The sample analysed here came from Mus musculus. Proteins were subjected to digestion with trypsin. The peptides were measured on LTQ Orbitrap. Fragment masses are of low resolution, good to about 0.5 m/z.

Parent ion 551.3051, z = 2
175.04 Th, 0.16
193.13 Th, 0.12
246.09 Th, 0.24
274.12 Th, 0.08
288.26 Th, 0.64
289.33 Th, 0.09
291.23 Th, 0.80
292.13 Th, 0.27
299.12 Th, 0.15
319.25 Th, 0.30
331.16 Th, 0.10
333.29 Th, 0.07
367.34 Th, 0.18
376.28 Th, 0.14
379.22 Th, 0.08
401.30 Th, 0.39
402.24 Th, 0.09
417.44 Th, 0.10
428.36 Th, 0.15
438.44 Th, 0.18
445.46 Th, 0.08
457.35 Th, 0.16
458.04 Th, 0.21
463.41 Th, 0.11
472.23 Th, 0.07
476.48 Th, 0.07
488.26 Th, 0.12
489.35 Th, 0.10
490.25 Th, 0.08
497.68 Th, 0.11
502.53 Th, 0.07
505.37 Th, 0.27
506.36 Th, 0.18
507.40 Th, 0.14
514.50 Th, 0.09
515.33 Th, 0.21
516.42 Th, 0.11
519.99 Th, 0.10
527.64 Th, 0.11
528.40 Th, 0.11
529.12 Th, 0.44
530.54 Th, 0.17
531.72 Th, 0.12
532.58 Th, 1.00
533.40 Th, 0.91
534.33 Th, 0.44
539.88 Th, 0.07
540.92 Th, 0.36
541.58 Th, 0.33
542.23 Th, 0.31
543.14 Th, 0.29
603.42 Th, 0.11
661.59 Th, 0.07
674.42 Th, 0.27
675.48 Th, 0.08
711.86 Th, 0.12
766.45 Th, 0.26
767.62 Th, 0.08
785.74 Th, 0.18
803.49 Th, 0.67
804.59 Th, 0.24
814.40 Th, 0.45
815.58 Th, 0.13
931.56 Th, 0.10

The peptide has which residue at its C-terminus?
R (arginine).

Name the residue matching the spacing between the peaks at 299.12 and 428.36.
Observed difference: 129.24. Matching residue: glutamate (E). Residue mass: 129.04.

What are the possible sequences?
[Carbamidomethyl]-LQEKEELR (strong, 90%)

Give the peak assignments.
175.04 [y1], 288.26 [y2], 417.44 [y3], 674.42 [y5], 803.49 [y6], 931.56 [y7], 299.12 [b2], 428.36 [b3], 814.40 [b6], 528.40 [y4-H2O or a4], 542.23 [precursor-H2O^2], 675.48 [y5+i], 804.59 [y6+i], 815.58 [b6+i]

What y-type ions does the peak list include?
y1, y2, y3, y5, y6 and y7.

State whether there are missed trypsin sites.
Cleavage did not occur after K4; the total is 1.

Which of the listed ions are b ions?
b2, b3 and b6.

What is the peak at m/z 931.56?
m/z 931.56 is assigned as y7, that is, the last 7 residues (QEKEELR), charge 1+.